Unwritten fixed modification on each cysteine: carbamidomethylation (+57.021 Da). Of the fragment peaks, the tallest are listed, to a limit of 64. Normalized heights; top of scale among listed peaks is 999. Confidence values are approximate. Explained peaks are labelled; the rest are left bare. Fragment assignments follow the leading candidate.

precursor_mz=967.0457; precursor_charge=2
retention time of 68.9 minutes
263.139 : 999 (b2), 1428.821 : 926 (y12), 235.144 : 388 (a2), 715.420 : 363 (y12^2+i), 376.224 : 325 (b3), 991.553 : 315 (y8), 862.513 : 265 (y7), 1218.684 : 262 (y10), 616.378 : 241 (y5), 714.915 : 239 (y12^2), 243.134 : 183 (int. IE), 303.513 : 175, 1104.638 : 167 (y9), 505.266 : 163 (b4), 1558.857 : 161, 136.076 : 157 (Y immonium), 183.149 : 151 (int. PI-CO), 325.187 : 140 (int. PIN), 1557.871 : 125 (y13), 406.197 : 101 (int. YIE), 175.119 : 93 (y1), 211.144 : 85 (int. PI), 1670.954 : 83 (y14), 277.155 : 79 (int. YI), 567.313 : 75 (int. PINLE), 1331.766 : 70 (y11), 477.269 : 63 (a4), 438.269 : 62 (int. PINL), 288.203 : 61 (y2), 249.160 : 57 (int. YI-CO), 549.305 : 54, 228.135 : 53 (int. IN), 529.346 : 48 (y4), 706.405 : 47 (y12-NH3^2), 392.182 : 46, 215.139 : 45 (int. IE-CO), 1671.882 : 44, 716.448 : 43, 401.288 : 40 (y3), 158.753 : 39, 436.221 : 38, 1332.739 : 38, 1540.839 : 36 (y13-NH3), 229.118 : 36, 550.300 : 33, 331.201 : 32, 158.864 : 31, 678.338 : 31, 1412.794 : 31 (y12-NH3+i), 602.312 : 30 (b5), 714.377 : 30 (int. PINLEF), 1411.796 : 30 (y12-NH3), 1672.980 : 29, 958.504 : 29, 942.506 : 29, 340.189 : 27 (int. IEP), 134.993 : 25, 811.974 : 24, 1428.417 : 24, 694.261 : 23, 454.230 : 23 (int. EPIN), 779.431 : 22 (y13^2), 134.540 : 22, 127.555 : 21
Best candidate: VYIEPINLEFVSQIIR (near certain)
Modifications: none
Monoisotopic mass: 1932.0720 Da
Error: +2.5 ppm
Share of listed intensity explained: 87%
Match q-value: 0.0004
Observed mass: 1932.077 Da
Residues whose order the peaks leave open: V1-Y2, F10-V11

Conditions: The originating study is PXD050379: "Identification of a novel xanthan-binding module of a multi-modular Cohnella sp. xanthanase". The sample originates from Cohnella sp. Digest: trypsin. Data were collected with HCD fragmentation on Q Exactive HF.